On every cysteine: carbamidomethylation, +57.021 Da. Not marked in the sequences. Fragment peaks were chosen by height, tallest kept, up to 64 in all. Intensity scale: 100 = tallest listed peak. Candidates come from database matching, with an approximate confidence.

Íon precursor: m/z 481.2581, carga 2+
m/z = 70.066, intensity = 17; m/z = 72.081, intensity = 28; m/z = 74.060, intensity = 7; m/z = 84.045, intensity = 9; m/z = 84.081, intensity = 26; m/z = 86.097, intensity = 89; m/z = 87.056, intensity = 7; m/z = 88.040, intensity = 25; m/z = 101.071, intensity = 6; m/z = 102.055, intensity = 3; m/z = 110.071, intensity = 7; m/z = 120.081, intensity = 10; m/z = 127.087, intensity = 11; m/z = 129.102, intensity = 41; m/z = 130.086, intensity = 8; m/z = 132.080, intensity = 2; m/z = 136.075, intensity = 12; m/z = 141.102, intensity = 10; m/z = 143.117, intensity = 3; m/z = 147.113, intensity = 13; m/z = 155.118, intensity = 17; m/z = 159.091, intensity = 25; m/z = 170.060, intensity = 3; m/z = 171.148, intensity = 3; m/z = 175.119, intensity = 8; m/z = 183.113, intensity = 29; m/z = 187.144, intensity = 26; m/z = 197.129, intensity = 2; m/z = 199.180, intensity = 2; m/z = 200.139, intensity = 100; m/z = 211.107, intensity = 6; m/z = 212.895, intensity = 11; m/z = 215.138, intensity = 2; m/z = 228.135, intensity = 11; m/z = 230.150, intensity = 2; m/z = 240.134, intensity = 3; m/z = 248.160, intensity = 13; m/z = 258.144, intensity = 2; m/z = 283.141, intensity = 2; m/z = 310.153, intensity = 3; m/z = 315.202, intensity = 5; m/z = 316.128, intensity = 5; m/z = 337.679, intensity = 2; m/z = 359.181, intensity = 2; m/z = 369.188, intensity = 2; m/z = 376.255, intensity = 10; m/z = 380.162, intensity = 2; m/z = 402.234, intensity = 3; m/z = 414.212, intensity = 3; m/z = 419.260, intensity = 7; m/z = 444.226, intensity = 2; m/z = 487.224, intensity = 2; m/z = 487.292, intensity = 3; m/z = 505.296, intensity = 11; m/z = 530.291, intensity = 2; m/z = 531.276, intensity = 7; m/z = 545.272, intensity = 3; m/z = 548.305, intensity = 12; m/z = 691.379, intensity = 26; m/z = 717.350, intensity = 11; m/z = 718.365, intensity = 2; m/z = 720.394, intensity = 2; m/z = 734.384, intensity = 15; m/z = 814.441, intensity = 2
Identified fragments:
147.11 y1
248.16 y2
419.26 y3
548.31 y4
734.38 y5
228.14 b2
414.21 b3
129.10 y1-H2O
130.09 y1-NH3
230.15 y2-H2O
402.23 y3-NH3
530.29 y4-H2O
531.28 y4-NH3
717.35 y5-NH3
359.18 y5-NH3^2
211.11 b2-NH3
87.06 a1
200.14 a2
316.13 int WE
74.06 immonium T
84.05 immonium E-H2O
84.08 immonium K-NH3
86.10 immonium L/I
102.06 immonium E
159.09 immonium W
Putative peptide: NLWEK(+43.01)TK
ID confidence: high, 90%
Alternatives: none in contention
Modified residues: carbamylation on K5
Formula: C43H68N12O13
Monoisotopic mass: 960.5029 Da
Precursor mass error: -1.3 ppm
Explained intensity: 57%
Protein: Calreticulin (DPMN_030533, A0A9D4RI67)
Organism: Dreissena polymorpha
Measured neutral mass: 960.502 Da
Order not shown by the fragments: N1-L2

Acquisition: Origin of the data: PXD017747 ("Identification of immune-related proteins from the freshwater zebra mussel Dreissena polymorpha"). Sample species: Dreissena polymorpha. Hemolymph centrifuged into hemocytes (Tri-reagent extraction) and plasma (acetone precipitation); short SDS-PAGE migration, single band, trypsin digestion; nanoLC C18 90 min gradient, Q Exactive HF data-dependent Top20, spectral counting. Digestion protease: trypsin. Run on Q Exactive HF.